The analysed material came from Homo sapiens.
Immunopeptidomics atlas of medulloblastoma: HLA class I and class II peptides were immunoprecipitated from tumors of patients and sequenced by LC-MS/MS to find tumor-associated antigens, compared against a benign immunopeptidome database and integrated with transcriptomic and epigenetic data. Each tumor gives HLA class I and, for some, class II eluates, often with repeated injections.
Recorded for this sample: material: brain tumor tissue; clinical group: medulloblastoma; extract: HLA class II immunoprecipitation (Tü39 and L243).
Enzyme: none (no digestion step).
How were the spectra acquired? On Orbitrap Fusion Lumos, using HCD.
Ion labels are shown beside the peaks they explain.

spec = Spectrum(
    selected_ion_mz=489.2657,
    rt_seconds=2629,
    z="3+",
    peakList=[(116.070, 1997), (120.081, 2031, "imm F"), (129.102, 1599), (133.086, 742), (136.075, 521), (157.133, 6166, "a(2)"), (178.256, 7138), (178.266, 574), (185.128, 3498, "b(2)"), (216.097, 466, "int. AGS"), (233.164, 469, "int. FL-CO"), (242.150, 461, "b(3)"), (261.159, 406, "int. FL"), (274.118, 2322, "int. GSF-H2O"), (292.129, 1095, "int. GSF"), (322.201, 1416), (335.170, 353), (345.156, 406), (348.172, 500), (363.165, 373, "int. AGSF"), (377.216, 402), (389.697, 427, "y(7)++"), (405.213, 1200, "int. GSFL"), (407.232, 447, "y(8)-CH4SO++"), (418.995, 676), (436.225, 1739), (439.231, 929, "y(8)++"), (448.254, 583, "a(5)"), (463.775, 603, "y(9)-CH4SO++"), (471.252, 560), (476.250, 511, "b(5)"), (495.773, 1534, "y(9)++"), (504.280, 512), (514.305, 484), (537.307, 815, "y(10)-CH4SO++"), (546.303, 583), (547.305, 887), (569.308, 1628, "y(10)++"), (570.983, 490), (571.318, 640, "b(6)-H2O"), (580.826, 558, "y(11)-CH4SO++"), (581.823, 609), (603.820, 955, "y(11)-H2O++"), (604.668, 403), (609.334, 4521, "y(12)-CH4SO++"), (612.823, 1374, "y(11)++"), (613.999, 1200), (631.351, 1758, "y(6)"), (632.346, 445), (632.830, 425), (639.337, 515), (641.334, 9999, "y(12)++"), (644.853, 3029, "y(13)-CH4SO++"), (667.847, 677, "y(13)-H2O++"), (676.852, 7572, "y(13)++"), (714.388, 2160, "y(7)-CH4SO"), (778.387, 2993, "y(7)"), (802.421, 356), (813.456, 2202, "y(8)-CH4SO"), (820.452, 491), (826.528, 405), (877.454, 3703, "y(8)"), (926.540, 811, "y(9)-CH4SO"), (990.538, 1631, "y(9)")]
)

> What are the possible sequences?
LAGSFLVM[Oxidation]GRKVDG, firm

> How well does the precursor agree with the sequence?
Against the calculated m/z of 489.2659, the error is -0.4 ppm.

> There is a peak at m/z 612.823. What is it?
Peak m/z 612.823 -> y(11)++: the last 11 residues (SFLVMGRKVDG), charge 2+.